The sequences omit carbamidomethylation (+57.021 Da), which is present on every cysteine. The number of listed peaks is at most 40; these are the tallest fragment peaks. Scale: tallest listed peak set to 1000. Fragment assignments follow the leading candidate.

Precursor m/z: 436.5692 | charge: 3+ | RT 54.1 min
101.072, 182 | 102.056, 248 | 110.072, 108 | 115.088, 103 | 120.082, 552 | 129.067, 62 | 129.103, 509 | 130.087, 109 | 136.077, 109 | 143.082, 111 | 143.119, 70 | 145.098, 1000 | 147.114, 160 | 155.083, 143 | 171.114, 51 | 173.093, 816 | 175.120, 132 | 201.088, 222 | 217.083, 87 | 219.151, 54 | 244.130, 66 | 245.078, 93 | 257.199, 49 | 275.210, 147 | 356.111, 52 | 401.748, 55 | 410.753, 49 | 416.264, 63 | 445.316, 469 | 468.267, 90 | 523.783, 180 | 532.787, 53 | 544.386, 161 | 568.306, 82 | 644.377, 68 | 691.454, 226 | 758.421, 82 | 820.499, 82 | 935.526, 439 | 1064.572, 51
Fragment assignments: 147.114 y1 +K | 275.210 y2 +K | 445.316 y4 +GL | 544.386 y5 +V | 691.454 y6 +F | 820.499 y7 +E | 410.753 y7 2+ | 935.526 y8 +N[+0.9840] | 468.267 y8 2+ | 1064.572 y9 +E | 532.787 y9 2+ | 568.306 y10 2+ +A | 173.093 b2 +TA | 244.130 b3 +A | 129.103 y1-H2O | 130.087 y1-NH3 | 257.199 y2-H2O | 401.748 y7-H2O 2+ | 523.783 y9-H2O 2+ | 155.083 b2-H2O | 145.098 a2 | 115.088 int. AA-CO | 143.082 int. AA | 143.119 int. GL-CO | 171.114 int. GL | 201.088 int. AE | 217.083 int. EN[+0.9840]-CO | 245.078 int. EN[+0.9840] | 102.056 immonium E | 120.082 immonium F
Interpretation: TAAEN[+0.9840]EFVGLKK [very strong, 99%]
Modifications: deamidation on N5 | Monoisotopic mass: 1306.6769 Da | Observed mass: 1306.686 Da | Order not shown by the fragments: T1-A2, G9-L10

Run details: The sample is from Homo sapiens. Recorded for this sample: material: saliva; clinical group: healthy; fraction: 5. Proteolytic enzyme: trypsin. Fragmentation used: HCD.